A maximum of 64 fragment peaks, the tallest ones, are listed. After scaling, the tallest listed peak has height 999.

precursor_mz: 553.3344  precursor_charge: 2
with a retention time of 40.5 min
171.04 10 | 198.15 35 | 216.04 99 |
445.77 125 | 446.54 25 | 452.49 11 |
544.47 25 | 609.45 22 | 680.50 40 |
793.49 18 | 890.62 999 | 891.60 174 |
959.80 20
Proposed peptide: SKPLASIYVK
Confidence: secure, 99%
Other candidates: n/a
Elemental formula: C52H88N12O14; Matched intensity: 95%; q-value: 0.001; Precursor neutral mass: 1104.654 Da; Order taken from the database: S1-K2, L4-A5, S6-V9
Peaks accounted for:
171.04 10 <?> | 198.15 35 <b2-H2O> | 216.04 99 <b2> |
445.77 125 <y8++> | 446.54 25 <?> | 452.49 11 <?> |
544.47 25 <parent-H2O++> | 609.45 22 <y5> | 680.50 40 <?> |
793.49 18 <y7> | 890.62 999 <y8> | 891.60 174 <y8 iso1> |
959.80 20 <b9>

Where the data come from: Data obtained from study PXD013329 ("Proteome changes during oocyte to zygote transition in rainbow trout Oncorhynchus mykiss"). The origin of the sample is Oncorhynchus mykiss. Sample details: material: egg; extract: 1% SDS lysate, in-gel trypsin digest. The sample was digested using trypsin. The peptide ions were fragmented by CID; the mass spectrometer was LTQ Orbitrap Elite. Expect fragment mass errors of up to 0.5 m/z.